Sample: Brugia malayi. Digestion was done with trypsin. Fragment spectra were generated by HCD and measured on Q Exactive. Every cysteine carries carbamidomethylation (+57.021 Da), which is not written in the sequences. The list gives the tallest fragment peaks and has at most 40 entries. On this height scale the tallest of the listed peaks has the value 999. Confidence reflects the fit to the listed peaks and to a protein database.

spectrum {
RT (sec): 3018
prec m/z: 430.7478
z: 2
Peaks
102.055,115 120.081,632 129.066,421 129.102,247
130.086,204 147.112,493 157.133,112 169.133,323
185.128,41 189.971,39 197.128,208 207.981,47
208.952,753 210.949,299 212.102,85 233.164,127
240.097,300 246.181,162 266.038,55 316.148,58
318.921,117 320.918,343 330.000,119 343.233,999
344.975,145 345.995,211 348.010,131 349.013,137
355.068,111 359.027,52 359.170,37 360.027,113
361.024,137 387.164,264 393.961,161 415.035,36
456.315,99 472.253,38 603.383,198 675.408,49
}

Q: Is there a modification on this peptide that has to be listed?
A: None to report.

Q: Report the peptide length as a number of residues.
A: The peptide is 7 residues long.

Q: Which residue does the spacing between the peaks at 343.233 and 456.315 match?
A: Gap 113.082: leucine or isoleucine (L/I), residue mass 113.084.

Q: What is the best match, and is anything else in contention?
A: EQFIPVK
Confidence: high

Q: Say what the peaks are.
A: 343.233 is y3+; 120.081 is immonium F; 147.112 is y1+; 169.133 is internal-PV-CO; 240.097 is b2-H2O+; 387.164 is b3-H2O+; 129.102 is y1-H2O+; 197.128 is internal-PV; 130.086 is y1-NH3+; 603.383 is y5+; 246.181 is y2+; 102.055 is a1+; 456.315 is y4+